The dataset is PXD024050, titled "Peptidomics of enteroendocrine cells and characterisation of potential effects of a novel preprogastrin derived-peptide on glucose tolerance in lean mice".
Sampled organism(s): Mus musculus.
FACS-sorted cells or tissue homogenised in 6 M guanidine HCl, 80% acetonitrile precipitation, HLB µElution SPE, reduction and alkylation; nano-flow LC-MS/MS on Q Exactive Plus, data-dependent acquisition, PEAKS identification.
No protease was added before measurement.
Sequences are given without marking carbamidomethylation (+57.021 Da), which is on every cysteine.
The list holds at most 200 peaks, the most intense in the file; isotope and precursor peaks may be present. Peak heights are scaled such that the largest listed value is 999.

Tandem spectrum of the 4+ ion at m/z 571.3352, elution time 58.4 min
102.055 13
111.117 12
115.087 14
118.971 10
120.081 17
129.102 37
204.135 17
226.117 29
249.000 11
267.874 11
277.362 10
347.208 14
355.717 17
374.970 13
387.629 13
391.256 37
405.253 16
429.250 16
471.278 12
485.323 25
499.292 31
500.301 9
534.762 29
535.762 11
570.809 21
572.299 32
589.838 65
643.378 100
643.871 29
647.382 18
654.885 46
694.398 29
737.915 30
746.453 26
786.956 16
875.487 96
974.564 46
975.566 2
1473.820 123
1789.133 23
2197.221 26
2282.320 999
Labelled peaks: 204.135 -> y2 +GK; 647.382 -> y6; 746.453 -> y7 +V; 875.487 -> y8 +E; 974.564 -> y9 +V; 643.378 -> y12++ +PTL; 429.250 -> y12+++; 1473.820 -> y14 +ST; 786.956 -> y15++ +V; 485.323 -> b4; 355.717 -> b6++ +PQ; 405.253 -> b7++ +V; 499.292 -> b9++ +ST; 654.885 -> b12++ +PTL; 129.102 -> y1-H2O; 347.208 -> b6-NH3++; 589.838 -> b11-NH3++; 2282.320 -> precursor; 102.055 -> Imm-E; 975.566 -> y9 isotope
What it could be:
1. TRKVPQVSTPTLVEVSRSLGK (confidence 90%)
Precursor mass error: -0.0 ppm
Intensity explained: 80%
Bond coverage: 9 of 20
From protein: Albumin (ALB, P02769)
Location: 435-455
Taxon: Bos taurus
Order not shown by the fragments: T1-V4, P5-Q6, S8-T9, P10-L12, S16-L19, G20-K21